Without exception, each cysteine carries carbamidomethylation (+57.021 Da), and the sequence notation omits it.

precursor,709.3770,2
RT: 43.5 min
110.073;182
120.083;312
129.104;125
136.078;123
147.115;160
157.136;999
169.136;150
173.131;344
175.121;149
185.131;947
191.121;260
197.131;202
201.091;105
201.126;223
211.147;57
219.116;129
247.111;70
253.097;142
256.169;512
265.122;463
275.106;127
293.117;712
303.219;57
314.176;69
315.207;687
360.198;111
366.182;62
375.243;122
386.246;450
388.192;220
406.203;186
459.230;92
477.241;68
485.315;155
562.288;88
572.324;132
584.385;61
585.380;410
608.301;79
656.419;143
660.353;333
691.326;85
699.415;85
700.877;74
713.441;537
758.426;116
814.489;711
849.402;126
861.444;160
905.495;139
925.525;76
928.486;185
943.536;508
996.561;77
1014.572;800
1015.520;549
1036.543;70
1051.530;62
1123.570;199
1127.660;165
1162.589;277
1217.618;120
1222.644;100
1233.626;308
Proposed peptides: {"TVADGLGLAEAGSEK": "probable"}
PTMs: none; Chemical formula: C59H100N16O24; Calculated mass: 1416.7096 Da; Matched intensity: 7%; Cleavages seen: 3 of 14; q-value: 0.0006; Precursor neutral mass: 1416.739 Da
Peak labels: 173.131 is a2+, 201.126 is b2+, 147.115 is y1+, 861.444 is y9+, 129.104 is y1-H2O+, 1217.618 is y13+

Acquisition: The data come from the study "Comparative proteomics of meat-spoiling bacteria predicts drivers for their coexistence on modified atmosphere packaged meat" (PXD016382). Recorded for this sample: material: bacterial cells; medium: meat simulation medium; time: exponential growth phase. Protease used: trypsin. Setup: Q Exactive HF-X, HCD.